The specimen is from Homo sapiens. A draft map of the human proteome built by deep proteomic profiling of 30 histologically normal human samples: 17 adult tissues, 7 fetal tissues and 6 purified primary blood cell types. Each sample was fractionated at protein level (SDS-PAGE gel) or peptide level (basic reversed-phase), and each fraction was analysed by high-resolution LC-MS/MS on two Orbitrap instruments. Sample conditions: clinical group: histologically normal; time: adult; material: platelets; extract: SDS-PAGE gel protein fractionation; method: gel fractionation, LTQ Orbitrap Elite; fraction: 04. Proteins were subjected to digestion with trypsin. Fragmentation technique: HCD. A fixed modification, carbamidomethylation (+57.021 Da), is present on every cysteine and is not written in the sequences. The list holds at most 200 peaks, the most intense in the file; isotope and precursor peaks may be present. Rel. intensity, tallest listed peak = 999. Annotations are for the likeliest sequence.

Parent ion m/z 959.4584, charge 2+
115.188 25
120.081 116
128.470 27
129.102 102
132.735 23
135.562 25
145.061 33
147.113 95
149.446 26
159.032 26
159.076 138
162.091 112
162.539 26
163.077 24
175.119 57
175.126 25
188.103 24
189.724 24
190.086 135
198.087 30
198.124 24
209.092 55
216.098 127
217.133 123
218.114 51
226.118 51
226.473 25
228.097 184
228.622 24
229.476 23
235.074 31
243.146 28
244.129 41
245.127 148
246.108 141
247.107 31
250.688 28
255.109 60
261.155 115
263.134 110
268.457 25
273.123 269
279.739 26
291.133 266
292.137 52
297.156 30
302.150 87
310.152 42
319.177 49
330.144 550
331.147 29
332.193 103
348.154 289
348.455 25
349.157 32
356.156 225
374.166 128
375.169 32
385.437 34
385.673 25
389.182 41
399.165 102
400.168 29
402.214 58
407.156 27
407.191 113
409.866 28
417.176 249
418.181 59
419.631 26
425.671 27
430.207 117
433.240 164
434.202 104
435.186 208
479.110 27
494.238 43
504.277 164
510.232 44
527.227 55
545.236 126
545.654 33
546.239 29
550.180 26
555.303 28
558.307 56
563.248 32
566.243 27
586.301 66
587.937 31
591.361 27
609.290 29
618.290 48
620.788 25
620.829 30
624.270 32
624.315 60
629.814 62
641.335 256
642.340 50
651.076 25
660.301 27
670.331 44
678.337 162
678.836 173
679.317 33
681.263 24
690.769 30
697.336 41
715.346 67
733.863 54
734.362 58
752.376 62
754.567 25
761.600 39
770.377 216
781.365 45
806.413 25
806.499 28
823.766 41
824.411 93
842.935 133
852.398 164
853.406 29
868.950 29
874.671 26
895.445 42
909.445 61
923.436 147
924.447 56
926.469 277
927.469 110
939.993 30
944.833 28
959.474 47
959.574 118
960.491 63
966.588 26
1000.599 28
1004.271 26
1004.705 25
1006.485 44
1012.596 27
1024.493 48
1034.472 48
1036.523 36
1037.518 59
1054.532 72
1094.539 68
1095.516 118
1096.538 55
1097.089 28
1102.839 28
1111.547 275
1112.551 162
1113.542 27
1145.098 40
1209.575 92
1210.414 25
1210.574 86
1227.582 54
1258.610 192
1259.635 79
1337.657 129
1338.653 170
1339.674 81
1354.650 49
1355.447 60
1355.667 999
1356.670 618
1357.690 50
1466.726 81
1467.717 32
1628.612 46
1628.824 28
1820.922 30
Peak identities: y_1 +K at 147.11 | y_2 +N at 261.16 | y_3 +A at 332.19 | y_4 +T at 433.24 | y_5 +A at 504.28 | y_6 +H at 641.34 | y_7 +E at 770.38 | y_9 +GV at 926.47 | y_10 +Q at 1054.53 | y_11 +G at 1111.55 | y_12 +F at 1258.61 | y_12++ at 629.81 | y_13 +P at 1355.67 | y_13++ at 678.34 | b_1 +(ac)-F at 190.09 | b_2 +T at 291.13 | b_3 +G at 348.15 | b_4 +S at 435.19 | b_5 +Q at 563.25 | b_6 +P at 660.30 | y_1-H2O at 129.10 | y_2-H2O at 243.15 | y_2-NH3 at 244.13 | y_6-NH3 at 624.32 | y_9-NH3 at 909.45 | y_10-H2O at 1036.52 | y_13-H2O at 1337.66 | b_2-H2O at 273.12 | b_3-H2O at 330.14 | b_4-H2O at 417.18 | b_5-H2O at 545.24 | a_1 at 162.09 | a_4 at 407.19 | GS internal at 145.06 | TG internal at 159.08 | SQ-CO internal at 188.10 | SQ-H2O internal at 198.09 | QP-CO internal at 198.12 | SQ internal at 216.10 | PF-CO internal at 217.13 | QP internal at 226.12 | TGS-H2O internal at 228.10 | PF internal at 245.13 | TGS internal at 246.11 | HAT-H2O internal at 292.14 | PFG internal at 302.15 | HAT internal at 310.15 | TGSQ internal at 374.17 | QPFG internal at 430.21 | PFGQGV internal at 586.30 | immonium F at 120.08 | b_3-H2O M+1 at 331.15 | b_3 M+1 at 349.16 | TGSQ internal M+1 at 375.17 | b_4-H2O M+1 at 418.18 | b_5-H2O M+1 at 546.24 | y_6 M+1 at 642.34 | y_13++ M+1 at 678.84 | y_9 M+1 at 927.47 | y_11 M+1 at 1112.55 | y_13-H2O M+1 at 1338.65 | y_13 M+1 at 1356.67
Sequences that fit:
#1 (ac)-FTGSQPFGQGVEHATANK, 99%
Mods: acetylation on the N-terminus
Elemental formula: C84H124N24O28
Calculated mass: 1916.9017 Da
Share of listed intensity explained: 63%
Backbone bonds with an ion: 16 of 17
Precursor neutral mass: 1916.902 Da